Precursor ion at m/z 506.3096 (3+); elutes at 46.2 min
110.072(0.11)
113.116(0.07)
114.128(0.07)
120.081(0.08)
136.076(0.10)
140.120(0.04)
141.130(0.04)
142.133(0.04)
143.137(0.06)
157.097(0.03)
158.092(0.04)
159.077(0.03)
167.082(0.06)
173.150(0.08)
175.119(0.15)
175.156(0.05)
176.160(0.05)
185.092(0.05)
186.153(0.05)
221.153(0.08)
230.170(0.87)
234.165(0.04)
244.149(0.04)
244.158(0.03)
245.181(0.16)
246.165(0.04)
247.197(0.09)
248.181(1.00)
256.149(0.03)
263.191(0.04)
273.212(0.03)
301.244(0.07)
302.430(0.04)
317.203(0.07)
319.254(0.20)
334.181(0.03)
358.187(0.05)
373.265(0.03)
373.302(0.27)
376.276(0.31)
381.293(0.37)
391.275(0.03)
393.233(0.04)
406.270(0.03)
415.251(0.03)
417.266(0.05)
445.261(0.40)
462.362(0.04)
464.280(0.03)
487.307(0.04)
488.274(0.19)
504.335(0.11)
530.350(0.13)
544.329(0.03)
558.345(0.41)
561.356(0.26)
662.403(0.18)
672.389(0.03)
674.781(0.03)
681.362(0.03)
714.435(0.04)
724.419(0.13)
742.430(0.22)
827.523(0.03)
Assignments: 230.170 is intact tag | 558.345 is b3 | 445.261 is b2 | 376.276 is y1 | 561.356 is y3 | 742.430 is b5 | 662.403 is y4 | 724.419 is b5-18 | 530.350 is a3 | 504.335 is y2 | 317.203 is b1 | 417.266 is a2 | 487.307 is y2-17 | 714.435 is a5 | 244.158 is y2-17^2 | 544.329 is y3-17
Ranked matches:
1) [TMT6plex]-SQLPSLTGQK[TMT6plex] (0.99)
Mods: a TMT 6/10/11-plex tag on the N-terminus and a TMT 6/10/11-plex tag on K10; Mass error: +2.9 ppm; Source protein: phosphoglucomutase (alpha-D-glucose-1,6-bisphosphate-dependent) (Synpcc7942_0156, Q31RY1); Neutral mass: 1515.907 Da

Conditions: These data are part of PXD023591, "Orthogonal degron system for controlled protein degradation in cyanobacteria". Species sampled: Synechococcus elongatus PCC 7942 = FACHB-805. The study installs and optimizes an orthogonal degron system for inducible, controlled protein degradation in the cyanobacterium Synechococcus elongatus PCC 7942. Proteome-wide effects were assessed by TMT-labelled quantitative proteomics comparing uninduced cultures with cultures induced for 2 h and 4 h, three replicates each, all multiplexed in one run. Sample conditions: strain: PCC 7942; method: TMT labelling, nanoLC-MS/MS Q Exactive HF-X, HCD DDA; mixed conditions: uninduced, 2 h induced, 4 h induced degron system (3 replicates each). Enzyme used for proteolysis: trypsin.